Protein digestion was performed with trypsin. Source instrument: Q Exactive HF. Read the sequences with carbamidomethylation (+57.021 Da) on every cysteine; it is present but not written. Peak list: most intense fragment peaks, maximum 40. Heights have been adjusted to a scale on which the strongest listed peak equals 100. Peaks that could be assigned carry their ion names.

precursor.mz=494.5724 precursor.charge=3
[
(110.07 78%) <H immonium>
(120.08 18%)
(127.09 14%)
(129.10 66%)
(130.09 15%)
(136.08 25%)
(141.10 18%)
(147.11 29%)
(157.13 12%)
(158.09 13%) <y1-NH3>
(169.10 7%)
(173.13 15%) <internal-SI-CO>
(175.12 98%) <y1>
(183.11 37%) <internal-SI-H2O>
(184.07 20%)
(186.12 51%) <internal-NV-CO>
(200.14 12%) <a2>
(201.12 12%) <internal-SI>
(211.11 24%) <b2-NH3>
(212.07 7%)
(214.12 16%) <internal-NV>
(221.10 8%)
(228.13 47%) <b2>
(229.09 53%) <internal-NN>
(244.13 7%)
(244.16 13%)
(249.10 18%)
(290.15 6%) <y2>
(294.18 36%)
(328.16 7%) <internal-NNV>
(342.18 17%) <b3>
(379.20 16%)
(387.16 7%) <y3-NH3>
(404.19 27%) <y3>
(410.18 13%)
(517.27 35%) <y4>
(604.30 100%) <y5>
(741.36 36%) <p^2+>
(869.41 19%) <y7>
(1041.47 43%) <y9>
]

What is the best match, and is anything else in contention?
1. INNVGDQHSINDR (near certain, 99%)

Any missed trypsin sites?
No missed sites.

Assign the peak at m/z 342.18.
For m/z 342.18, the assignment is b3: the first 3 residues (INN), charge 1+.